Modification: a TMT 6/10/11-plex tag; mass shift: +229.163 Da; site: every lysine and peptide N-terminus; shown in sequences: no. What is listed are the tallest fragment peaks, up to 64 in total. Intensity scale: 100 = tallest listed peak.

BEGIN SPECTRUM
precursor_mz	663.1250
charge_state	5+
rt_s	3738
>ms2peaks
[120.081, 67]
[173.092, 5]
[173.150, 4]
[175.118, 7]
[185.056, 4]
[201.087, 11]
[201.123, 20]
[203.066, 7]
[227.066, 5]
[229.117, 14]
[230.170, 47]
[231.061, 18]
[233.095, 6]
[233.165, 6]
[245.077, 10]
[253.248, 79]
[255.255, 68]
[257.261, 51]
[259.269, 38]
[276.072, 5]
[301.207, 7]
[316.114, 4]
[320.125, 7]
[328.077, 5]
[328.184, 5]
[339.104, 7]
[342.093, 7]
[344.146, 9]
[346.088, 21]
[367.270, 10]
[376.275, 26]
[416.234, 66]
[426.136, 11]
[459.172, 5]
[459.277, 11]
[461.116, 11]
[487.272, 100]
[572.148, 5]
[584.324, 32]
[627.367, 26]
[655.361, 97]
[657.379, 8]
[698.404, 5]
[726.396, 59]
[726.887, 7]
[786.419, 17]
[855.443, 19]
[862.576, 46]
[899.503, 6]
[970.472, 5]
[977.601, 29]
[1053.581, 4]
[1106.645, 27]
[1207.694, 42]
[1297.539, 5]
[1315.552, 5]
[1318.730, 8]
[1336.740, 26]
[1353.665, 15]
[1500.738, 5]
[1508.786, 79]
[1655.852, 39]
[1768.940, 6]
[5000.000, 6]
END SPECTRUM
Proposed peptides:
- ADAPAAEDDDDLDLFGDETEDEKK 0.99
PTMs: only the fixed ones
Elemental formula: C132[13C]12H222N29[15N]3O56
Calculated mass: 3310.5821 Da
Error: +2.0 ppm
Protein's organism: Pisum sativum
Observed mass: 3310.589 Da
Stretches of unproven order: L12-D13, G16-D17
Assigned peaks:
376.28  y1
367.27  y2++
862.58  y3
977.60  y4
1106.65  y5
1207.69  y6
1336.74  y7
1508.79  y9
1655.85  y10
1768.94  y11
301.21  b1
416.23  b2
487.27  b3
584.32  b4
655.36  b5
726.40  b6
855.44  b7
970.47  b8
1315.55  b11
1318.73  y7-H2O
1297.54  b11-H2O
459.28  a3
627.37  a5
698.40  a6
173.09  int(AE-CO)
201.09  int(AE)
201.12  int(DL-CO)
203.07  int(DD-CO)
227.07  int(ED-H2O)
229.12  int(DL)
231.06  int(DD)
245.08  int(ED)
316.11  int(AED)
320.13  int(FGD)
344.15  int(DDL)
346.09  int(DDD)
459.17  int(DDDL)
461.12  int(DDDD)
120.08  imm(F)
230.17  whole tag

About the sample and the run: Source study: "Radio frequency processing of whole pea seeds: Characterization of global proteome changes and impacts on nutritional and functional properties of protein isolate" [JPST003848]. The analysed material came from Lathyrus oleraceus subsp. oleraceus. Sample details: material: seed protein isolate. Digestion was done with trypsin. The spectra were recorded on Q Exactive.